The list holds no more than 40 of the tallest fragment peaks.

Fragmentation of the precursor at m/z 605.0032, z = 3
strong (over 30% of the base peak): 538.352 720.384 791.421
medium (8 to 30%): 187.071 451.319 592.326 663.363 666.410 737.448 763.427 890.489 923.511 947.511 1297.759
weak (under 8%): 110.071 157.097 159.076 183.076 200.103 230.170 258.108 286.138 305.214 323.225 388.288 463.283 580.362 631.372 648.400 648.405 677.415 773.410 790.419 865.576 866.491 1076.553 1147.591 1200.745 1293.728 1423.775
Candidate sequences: {"[TMTpro]-SAEAGAVGEAQSK[TMTpro]": 0.99}
Molecular formula: C64[13C]14H131N17[15N]4O27 | Intensity explained: 86% | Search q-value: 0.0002 | Protein: ATP-dependent RNA helicase DHX29 (Dhx29, D3ZHW0) | Position in protein: 27-39
Labelled peaks: VG internal 157.097; GE-CO internal 159.076; GE internal 187.071; AQ internal 200.103; EAG internal 258.108; VGE internal 286.138; tag ion 305.214; y1 451.319; b2 463.283; y2 538.352; b3 592.326; y3-H2O 648.400; b4 663.363; y3 666.410; b5 720.384; y4 737.448; a6 763.427; b6-H2O 773.410; b6 791.421; y5 866.491; b7 890.489; y6 923.511; b8 947.511; b9 1076.553; b10 1147.591

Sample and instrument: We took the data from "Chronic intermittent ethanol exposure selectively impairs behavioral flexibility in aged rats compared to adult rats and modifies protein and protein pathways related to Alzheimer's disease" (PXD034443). Sample: Rattus norvegicus. Proteolysis: trypsin. The mass spectrometer was Q Exactive HF.